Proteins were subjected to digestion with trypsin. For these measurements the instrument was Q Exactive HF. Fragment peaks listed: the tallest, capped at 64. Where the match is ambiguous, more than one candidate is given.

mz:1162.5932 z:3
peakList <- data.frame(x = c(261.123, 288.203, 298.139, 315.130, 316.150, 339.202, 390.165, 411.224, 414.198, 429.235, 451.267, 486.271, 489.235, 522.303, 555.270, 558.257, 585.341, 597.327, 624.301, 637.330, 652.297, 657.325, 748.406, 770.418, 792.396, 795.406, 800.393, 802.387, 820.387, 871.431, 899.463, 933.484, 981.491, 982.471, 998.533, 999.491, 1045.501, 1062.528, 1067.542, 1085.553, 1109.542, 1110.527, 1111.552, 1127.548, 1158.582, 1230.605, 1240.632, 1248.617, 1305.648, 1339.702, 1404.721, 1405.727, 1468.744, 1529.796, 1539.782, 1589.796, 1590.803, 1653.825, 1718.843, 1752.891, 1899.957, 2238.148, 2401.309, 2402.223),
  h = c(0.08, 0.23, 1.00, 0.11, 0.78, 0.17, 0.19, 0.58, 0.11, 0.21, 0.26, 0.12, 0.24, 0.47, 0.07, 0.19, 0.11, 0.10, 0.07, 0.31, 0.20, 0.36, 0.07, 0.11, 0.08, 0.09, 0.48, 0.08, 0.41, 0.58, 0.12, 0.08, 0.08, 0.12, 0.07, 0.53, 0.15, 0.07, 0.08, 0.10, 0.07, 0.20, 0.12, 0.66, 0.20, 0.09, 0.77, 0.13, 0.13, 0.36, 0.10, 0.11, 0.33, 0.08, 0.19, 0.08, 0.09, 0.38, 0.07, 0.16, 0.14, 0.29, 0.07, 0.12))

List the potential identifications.
  DVTLPAPYEVYPQLFVNAEVIQQAYDAYLR - 0.99

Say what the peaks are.
y2 at 288.20, y3 at 451.27, y4 at 522.30, y5 at 637.33, y6 at 800.39, y7 at 871.43, y8 at 999.49, y9 at 1127.55, y10 at 1240.63, y11 at 1339.70, y12 at 1468.74, y13 at 1539.78, y14 at 1653.83, y15 at 1752.89, y16 at 1899.96, y19 at 2238.15, b3 at 316.15, b4 at 429.24, b6 at 597.33, b10 at 1085.55, b11 at 1248.62, y8-17 at 982.47, y9-18 at 1109.54, y9-17 at 1110.53, y9-18^2 at 555.27, b3-18 at 298.14, b4-18 at 411.22, b10-18 at 1067.54, b11-18 at 1230.61, int PY at 261.12, int NAE at 315.13, int PQL at 339.20, int PYE at 390.17, int VNAE at 414.20, int PQLF at 486.27, int PYEV at 489.24, int PAPYE at 558.26, int PQLFV at 585.34, int PYEVY at 652.30, int PAPYEV at 657.33

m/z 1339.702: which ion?
What appears at m/z 1339.702 is y11, namely the last 11 residues (VIQQAYDAYLR), charge 1+.

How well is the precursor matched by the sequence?
Expected m/z 1162.5924; deviation +0.7 ppm.